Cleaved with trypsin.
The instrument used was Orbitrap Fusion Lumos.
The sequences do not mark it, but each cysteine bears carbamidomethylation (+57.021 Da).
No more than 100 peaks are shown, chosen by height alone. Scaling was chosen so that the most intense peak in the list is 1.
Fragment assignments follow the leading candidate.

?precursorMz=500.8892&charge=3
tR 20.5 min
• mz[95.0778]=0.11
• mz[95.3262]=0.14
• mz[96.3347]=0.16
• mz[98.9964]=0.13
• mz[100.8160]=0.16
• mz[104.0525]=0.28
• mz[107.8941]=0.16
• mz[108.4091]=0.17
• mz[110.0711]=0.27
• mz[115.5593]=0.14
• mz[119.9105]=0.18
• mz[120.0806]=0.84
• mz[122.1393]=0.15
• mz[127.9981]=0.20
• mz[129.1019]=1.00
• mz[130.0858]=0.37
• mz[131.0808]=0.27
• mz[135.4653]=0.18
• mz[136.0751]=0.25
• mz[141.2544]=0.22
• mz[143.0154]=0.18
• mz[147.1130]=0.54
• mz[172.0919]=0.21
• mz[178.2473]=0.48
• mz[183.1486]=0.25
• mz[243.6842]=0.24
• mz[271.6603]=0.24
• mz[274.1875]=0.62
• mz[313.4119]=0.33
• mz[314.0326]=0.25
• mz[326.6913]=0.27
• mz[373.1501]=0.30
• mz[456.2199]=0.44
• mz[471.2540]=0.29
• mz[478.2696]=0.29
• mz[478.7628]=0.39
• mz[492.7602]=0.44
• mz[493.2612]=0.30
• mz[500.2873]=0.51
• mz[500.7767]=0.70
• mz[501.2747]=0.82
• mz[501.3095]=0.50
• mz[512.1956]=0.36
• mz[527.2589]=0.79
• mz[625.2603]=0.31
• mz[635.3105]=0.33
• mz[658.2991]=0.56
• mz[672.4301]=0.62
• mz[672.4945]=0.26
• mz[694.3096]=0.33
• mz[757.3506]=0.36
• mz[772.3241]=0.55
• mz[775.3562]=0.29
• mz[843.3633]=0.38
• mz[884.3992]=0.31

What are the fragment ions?
147.11 y1
456.22 y4
527.26 y5
658.30 y6
625.26 b5
772.32 b6
843.36 b7
129.10 y1-18
130.09 y1-17
104.05 Imm-M
110.07 Imm-H
120.08 Imm-F

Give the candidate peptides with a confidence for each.
EEHTQFAMAGDHK
Match confidence: 0.99

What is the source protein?
Alpha-glucosidase (CTM62_07370, A0A2D3L7L8), residues 165 to 177; the same sequence is also encoded elsewhere (other genes: 13).